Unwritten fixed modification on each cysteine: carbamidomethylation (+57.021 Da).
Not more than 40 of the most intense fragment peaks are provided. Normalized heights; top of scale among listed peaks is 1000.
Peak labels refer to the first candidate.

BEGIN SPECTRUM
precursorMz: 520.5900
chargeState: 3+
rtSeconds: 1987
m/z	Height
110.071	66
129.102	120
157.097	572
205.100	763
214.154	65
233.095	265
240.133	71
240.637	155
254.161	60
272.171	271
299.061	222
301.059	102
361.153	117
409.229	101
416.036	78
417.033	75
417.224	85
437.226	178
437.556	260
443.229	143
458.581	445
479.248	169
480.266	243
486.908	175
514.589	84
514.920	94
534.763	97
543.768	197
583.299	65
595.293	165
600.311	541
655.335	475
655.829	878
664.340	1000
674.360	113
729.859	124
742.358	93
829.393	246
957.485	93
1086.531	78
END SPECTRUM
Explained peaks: 110.071 Imm-H; 205.100 a2; 233.095 b2; 240.637 y4++; 254.161 y2-H2O; 272.171 y2; 361.153 b3; 409.229 y3; 443.229 y11+++; 479.248 y8++; 480.266 y4; 486.908 y12+++; 514.589 precursor-H2O+++; 514.920 precursor-NH3+++; 534.763 y9-H2O++; 543.768 y9++; 595.293 y5; 600.311 y10++; 655.335 y11-H2O++; 655.829 y11-NH3++; 664.340 y11++; 729.859 y12++; 742.358 y6; 829.393 y7; 957.485 y8; 1086.531 y9
Shortlist:
  TMQIEKSFDAHPR	99%
Modifications: none; Molecular formula: C67H106N20O21S; Error: -5.1 ppm; Matched intensity: 73%; Protein's organism: Homo sapiens

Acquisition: This sample is of Homo sapiens origin. The proteins underwent trypsin digestion. The spectra were recorded with HCD fragmentation.